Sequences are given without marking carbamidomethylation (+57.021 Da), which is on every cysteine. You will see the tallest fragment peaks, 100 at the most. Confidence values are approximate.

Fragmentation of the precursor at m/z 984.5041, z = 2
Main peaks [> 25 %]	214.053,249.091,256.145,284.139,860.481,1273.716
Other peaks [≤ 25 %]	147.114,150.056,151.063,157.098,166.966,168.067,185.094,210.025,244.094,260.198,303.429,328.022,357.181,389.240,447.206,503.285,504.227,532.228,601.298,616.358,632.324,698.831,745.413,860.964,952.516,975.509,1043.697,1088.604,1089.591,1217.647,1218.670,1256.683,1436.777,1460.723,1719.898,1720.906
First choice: TM(ox)PWYGKIDPFINELK
Estimated confidence: 99%
Mods: oxidation on M2 | Formula: C93H138N20O25S | Calculated monoisotopic mass: 1966.9863 Da | Intensity explained: 74% | Bonds covered: 11 of 15 | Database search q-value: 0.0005 | Residues whose order the peaks leave open: T1-M2, P3-W4, G6-K7, P10-F11
Peaks accounted for: y1 (147.11), b2-CH4SO (185.09), NE internal (244.09), b2 (249.09), PW-CO internal (256.15), y2 (260.20), PW internal (284.14), y3 (389.24), PWY internal (447.21), y4 (503.29), a4 (504.23), b4 (532.23), PFINE internal (601.30), y5 (616.36), PWYGK internal (632.32), y6-H2O (745.41), y7 (860.48), y8 (975.51), y9 (1088.60), y11-NH3 (1256.68), y11 (1273.72), y12 (1436.78), y14 (1719.90), y14+i (1720.91)

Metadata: The digest was prepared with trypsin. The spectra come from Q Exactive HF, and fragmentation was by HCD.